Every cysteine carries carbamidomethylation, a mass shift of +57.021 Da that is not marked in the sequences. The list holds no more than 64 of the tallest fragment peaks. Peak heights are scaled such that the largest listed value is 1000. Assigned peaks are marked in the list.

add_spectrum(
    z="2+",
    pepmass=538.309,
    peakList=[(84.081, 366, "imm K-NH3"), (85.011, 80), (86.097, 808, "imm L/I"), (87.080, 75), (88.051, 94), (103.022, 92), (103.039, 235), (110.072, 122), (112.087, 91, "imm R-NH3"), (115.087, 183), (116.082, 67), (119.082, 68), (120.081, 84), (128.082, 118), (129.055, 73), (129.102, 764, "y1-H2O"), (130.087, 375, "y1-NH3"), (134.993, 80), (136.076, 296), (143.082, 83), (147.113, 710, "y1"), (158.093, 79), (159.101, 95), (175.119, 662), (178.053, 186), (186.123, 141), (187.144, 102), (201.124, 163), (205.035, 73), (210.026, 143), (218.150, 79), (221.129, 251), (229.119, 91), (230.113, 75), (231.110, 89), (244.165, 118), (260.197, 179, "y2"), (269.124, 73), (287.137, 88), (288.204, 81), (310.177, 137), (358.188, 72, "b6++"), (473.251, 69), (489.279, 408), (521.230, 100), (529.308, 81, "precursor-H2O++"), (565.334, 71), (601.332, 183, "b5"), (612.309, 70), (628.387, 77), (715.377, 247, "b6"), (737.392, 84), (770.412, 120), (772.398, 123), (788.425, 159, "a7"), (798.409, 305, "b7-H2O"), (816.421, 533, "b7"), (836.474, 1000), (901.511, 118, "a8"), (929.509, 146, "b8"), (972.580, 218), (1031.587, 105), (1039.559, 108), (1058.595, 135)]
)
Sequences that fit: {"TRTLENTLK": "98%"}
Order taken from the database: T1-E5

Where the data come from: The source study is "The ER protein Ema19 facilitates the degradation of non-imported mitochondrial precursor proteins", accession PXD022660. Species listed for the study: Chlamydomonas reinhardtii and Saccharomyces cerevisiae. Enzyme: trypsin. The mass spectrometer was Q Exactive HF. These are deconvoluted peaks, so an ion of higher charge, the precursor included, can appear at its 1+ m/z.